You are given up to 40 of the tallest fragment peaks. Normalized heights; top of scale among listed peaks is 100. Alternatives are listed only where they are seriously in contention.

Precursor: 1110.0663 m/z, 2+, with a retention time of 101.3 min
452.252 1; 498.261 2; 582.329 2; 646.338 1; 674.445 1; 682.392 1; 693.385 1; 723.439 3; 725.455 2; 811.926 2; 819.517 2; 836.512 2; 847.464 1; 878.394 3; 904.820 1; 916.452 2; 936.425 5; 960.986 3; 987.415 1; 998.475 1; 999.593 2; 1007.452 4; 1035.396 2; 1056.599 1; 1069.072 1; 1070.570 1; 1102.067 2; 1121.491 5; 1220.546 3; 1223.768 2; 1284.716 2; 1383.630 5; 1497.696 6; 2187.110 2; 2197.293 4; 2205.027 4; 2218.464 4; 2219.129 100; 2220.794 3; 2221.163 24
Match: IGQPTLLLYVDAGPETM[Oxidation]TQR (prob. 90%)
Modified residues: oxidation on M17 | Calculated mass: 2218.1304 Da | Precursor error: -5.6 ppm | Intensity explained: 60% | Backbone bonds with an ion: 7 of 19 | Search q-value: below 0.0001
Ions assigned: 878.394 is y7; 1121.491 is y10; 1220.546 is y11; 1383.630 is y12; 960.986 is y17^2+; 723.439 is b7; 836.512 is b8; 999.593 is b9; 1284.716 is b12; 2219.129 is precursor

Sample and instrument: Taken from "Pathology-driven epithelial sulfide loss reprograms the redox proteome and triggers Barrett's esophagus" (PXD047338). This one is from Homo sapiens. Conditions of this sample: material: esophageal biopsy. Digestion was done with trypsin. Mass spectrometer used: timsTOF Pro 2.